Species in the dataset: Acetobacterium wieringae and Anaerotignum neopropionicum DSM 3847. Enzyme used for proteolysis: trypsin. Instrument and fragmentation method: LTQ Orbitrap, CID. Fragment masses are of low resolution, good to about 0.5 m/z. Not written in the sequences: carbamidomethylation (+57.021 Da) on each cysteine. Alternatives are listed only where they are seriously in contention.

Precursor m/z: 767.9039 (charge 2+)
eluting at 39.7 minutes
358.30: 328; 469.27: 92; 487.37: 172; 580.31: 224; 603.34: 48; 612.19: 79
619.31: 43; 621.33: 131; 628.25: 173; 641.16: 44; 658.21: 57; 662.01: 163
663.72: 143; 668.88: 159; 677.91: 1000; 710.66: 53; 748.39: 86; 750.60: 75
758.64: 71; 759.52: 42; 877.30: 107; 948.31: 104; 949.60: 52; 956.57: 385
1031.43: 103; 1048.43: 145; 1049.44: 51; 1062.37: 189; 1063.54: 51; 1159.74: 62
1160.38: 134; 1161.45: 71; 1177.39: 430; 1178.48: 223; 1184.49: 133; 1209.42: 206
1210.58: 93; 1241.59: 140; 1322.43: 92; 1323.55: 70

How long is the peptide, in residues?
Residue count: 13.

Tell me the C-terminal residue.
Lysine, symbol K.

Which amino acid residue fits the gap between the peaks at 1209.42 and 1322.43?
A difference of 113.01 is observed; it matches leucine or isoleucine (L/I), residue mass 113.08.

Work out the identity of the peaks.
358.30	y3 +PNK
487.37	y4 +E
748.39	y6 +NF
877.30	y7 +E
948.31	y8 +A
1062.37	y9 +N
1209.42	y10 +F
1322.43	y11 +I
662.01	y11^2
658.21	b6
1048.43	b9 +ENF
1177.39	b10 +E
469.27	y4-18
641.16	b6-17
1031.43	b9-17
1160.38	b10-17
1049.44	b9 M+1
1063.54	y9 M+1
1161.45	b10-17 M+1
1178.48	b10 M+1
1210.58	y10 M+1
1323.55	y11 M+1

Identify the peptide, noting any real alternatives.
LVIFNAENFEPNK
Est. probability: 99%

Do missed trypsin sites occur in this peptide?
No, none.

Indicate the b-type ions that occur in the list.
b6, b9 and b10.